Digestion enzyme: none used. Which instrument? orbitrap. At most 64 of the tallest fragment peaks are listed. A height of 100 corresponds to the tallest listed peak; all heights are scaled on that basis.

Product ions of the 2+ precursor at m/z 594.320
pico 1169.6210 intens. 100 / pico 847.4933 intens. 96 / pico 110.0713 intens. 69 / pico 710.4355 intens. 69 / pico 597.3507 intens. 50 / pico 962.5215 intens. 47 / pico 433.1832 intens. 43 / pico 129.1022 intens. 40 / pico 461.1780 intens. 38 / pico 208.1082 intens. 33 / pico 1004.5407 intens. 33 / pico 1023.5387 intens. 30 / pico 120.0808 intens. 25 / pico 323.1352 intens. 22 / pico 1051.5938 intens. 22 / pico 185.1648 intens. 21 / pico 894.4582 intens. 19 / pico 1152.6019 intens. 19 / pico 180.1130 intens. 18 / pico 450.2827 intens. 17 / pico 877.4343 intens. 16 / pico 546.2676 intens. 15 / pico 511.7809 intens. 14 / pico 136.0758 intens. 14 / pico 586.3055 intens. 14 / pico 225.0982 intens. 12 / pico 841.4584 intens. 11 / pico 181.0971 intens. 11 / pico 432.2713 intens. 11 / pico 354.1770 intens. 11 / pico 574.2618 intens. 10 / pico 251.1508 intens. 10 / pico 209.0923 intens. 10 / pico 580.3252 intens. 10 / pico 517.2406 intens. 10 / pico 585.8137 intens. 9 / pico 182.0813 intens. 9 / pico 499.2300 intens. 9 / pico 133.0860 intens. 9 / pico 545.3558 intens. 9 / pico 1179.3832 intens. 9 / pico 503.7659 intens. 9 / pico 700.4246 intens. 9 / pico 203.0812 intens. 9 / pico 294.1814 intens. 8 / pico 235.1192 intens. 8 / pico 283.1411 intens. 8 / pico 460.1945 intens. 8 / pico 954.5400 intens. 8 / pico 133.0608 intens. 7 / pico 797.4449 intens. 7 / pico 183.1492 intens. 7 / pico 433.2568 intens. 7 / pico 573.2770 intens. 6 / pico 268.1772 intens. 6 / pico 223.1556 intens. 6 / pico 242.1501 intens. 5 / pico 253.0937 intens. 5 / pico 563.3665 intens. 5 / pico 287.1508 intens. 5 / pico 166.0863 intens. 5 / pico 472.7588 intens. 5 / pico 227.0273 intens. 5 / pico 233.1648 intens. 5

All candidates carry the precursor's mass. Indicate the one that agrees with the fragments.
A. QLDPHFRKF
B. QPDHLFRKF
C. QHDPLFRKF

Option B: QPDHLFRKF.

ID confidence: almost certain
Marked peaks: [(110.0713, "immonium H"), (120.0808, "immonium F"), (166.0863, "y(1)"), (208.1082, "b(2)-H2O"), (209.0923, "b(2)-NH3"), (223.1556, "internal HL-CO"), (225.0982, "internal DH-CO"), (251.1508, "internal HL"), (253.0937, "internal DH"), (294.1814, "y(2)"), (323.1352, "b(3)-H2O"), (432.2713, "y(3)-H2O"), (433.2568, "y(3)-NH3"), (450.2827, "y(3)"), (460.1945, "b(4)-H2O"), (461.1780, "b(4)-NH3"), (472.7588, "y(7)-H2O^2"), (511.7809, "b(8)^2"), (545.3558, "internal LFRK"), (573.2770, "b(5)-H2O"), (574.2618, "b(5)-NH3"), (580.3252, "y(4)-NH3"), (597.3507, "y(4)"), (710.4355, "y(5)"), (847.4933, "y(6)"), (877.4343, "b(7)-NH3"), (894.4582, "b(7)"), (962.5215, "y(7)"), (1004.5407, "b(8)-H2O")]